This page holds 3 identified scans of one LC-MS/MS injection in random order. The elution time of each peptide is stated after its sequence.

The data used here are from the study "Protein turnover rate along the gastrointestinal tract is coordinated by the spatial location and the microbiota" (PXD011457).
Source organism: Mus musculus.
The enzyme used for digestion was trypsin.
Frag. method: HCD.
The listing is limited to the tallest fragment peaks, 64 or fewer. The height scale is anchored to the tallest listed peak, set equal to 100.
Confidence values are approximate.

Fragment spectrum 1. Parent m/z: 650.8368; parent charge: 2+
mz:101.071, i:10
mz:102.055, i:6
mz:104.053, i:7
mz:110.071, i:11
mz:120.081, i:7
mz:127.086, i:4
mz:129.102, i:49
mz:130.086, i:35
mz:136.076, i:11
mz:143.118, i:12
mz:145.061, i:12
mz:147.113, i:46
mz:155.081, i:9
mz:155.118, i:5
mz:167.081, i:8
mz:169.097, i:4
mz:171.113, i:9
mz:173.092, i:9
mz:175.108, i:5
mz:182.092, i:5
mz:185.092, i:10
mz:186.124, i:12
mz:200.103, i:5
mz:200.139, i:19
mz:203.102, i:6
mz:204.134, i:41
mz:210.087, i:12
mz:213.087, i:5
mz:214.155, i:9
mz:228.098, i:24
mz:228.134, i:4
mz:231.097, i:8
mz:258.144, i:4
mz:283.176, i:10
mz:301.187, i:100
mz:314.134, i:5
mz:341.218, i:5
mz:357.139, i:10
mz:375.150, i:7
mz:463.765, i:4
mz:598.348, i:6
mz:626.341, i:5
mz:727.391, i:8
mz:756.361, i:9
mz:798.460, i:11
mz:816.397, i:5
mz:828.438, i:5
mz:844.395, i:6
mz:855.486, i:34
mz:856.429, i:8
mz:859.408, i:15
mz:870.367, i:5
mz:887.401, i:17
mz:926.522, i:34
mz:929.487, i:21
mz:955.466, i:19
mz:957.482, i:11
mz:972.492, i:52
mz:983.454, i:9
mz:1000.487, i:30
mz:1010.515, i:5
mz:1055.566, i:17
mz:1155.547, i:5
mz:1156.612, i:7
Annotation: y1 = 147.113, y2 = 204.134, y3 = 301.187, y7 = 798.460, y8 = 855.486, y9 = 926.522, y9^2 = 463.765, y10 = 1055.566, y11 = 1156.612, b1 = 145.061, b3 = 375.150, b7 = 756.361, b8 = 887.401, b9 = 1000.487, y1-H2O = 129.102, y1-NH3 = 130.086, y2-H2O = 186.124, y3-H2O = 283.176, b2-H2O = 228.098, b3-H2O = 357.139, b9-NH3 = 983.454, a8 = 859.408, a9 = 972.492, internal-GP-CO = 127.086, internal-GP = 155.081, internal-TE-CO = 203.102, internal-TE-H2O = 213.087, internal-TE = 231.097, imm(E) = 102.055, imm(M) = 104.053
Candidate: (+43.01)-TTEAGPRMIPGK [0.90]
RT (min): 44.7

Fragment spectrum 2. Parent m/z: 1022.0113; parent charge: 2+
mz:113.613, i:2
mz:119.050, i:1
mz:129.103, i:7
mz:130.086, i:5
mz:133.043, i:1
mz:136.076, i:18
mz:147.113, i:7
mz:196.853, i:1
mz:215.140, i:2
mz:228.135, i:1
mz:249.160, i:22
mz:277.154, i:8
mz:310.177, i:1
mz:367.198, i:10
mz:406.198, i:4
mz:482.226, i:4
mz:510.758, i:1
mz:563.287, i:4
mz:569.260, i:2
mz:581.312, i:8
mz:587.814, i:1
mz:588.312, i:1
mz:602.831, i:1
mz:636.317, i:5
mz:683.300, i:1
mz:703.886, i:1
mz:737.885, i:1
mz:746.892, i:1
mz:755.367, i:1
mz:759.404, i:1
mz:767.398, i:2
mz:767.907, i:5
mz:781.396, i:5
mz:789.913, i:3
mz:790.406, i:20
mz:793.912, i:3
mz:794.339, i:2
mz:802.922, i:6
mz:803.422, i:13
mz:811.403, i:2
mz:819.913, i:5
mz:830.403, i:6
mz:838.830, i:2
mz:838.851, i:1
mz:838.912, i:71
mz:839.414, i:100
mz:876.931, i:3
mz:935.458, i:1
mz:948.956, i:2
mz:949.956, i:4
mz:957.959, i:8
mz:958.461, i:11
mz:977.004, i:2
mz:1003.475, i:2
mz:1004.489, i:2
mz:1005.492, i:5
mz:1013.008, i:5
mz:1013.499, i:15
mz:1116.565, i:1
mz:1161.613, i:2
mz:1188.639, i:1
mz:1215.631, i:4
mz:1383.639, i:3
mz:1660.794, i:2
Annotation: y1 = 147.113, y2 = 310.177, y3 = 367.198, y4 = 482.226, y5 = 569.260, y6 = 683.300, y12^2 = 703.886, b2 = 277.154, b3 = 406.198, b8^2 = 510.758, b12^2 = 737.885, b13^2 = 781.396, b14^2 = 838.912, b16^2 = 948.956, y1-H2O = 129.103, y1-NH3 = 130.086, y7-NH3 = 794.339, y9-H2O = 1005.492, y10-H2O = 1161.613, b8-NH3 = 1003.475, b9-NH3 = 1116.565, b10-NH3 = 1215.631, b14-NH3^2 = 830.403, a2 = 249.160, p-H2O^2 = 1013.008, p-NH3^2 = 1013.499, internal-VQ = 228.135, imm(C(cam)) = 133.043, imm(Y) = 136.076, b14^2+i = 839.414
Candidate: YIEAC(+57.02)ARRIVQNSN(+0.98)GYK [0.99]
RT (min): 57.1

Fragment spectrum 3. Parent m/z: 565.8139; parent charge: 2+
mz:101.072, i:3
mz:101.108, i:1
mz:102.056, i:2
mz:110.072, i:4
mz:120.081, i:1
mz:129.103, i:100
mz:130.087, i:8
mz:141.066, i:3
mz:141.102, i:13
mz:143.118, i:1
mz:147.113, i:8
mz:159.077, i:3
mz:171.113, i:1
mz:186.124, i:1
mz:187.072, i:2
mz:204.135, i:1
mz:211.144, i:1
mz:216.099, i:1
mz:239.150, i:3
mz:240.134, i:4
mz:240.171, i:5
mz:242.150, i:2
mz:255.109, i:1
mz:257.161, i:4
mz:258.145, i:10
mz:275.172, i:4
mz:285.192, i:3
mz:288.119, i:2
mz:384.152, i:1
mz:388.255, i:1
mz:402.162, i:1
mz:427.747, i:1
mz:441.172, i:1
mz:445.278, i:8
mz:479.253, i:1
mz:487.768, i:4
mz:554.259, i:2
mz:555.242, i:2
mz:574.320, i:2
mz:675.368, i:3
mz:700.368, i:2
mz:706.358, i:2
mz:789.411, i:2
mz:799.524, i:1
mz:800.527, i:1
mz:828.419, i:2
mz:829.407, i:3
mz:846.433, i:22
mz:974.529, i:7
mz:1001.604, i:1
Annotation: y1 = 147.113, y2 = 275.172, y3 = 388.255, y4 = 445.278, y5 = 574.320, y6 = 675.368, y7 = 789.411, y8 = 846.433, y9 = 974.529, y9^2 = 487.768, b2 = 285.192, y1-NH3 = 130.087, y2-H2O = 257.161, y2-NH3 = 258.145, y8-H2O = 828.419, y8-NH3 = 829.407, y9-NH3^2 = 479.253, a1 = 129.103, internal-GL-CO = 143.118, internal-EG-CO = 159.077, internal-GL = 171.113, internal-KG = 186.124, internal-EG = 187.072, internal-NT = 216.099, internal-LQ = 242.150, internal-TEG = 288.119, internal-GNTE = 402.162, imm(Q) = 101.072, imm(K) = 101.108, imm(E) = 102.056
Candidate: (+57.02)-VKGNTEGLQK [0.85]; something unlisted [0.15]
RT (min): 7.5